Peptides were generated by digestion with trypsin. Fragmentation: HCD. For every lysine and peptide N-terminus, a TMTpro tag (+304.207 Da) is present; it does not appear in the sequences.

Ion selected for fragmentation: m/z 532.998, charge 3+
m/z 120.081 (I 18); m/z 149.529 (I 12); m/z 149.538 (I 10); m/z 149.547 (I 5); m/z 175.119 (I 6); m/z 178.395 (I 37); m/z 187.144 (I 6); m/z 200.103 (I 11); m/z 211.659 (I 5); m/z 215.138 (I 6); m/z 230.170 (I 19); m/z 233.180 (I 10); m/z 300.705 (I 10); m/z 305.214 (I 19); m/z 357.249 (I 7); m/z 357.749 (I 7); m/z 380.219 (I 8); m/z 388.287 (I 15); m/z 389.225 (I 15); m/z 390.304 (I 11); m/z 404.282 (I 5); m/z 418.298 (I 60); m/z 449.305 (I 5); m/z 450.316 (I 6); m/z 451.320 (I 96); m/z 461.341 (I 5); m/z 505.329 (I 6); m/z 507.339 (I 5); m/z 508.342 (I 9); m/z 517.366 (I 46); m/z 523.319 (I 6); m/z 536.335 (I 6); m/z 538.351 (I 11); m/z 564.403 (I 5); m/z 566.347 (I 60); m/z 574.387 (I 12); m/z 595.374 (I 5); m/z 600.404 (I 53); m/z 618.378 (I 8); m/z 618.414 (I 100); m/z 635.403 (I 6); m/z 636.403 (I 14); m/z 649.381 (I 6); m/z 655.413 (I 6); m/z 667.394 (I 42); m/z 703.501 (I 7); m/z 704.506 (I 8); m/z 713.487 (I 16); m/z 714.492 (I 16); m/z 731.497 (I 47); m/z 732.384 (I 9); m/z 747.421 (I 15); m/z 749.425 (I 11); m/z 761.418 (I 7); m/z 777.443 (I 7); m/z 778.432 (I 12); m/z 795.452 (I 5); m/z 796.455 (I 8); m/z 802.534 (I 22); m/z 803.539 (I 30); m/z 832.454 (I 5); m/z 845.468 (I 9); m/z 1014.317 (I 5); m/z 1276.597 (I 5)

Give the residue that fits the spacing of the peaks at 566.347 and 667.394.
Gap: 101.047 | Match: threonine (T) | Residue mass: 101.048

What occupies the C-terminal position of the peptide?
Residue: lysine (K).

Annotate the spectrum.
451.320 y1+; 566.347 y2+; 667.394 y3+; 795.452 y4+; 418.298 b1+; 517.366 b2+; 618.414 b3+; 731.497 b4+; 802.534 b5+; 649.381 y3-H2O+; 777.443 y4-H2O+; 778.432 y4-NH3+; 389.225 y4-H2O++; 600.404 b3-H2O+; 713.487 b4-H2O+; 390.304 a1+; 703.501 a4+; 187.144 internal-TL-CO; 200.103 internal-AQ; 215.138 internal-TL; 305.214 tag ion

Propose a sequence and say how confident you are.
LVTLAQTDK [firm]

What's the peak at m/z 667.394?
Peak m/z 667.394 -> y3+: the last 3 residues (TDK), charge 1+.

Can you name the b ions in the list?
b1, b2, b3, b4 and b5.

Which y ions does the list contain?
y1, y2, y3 and y4.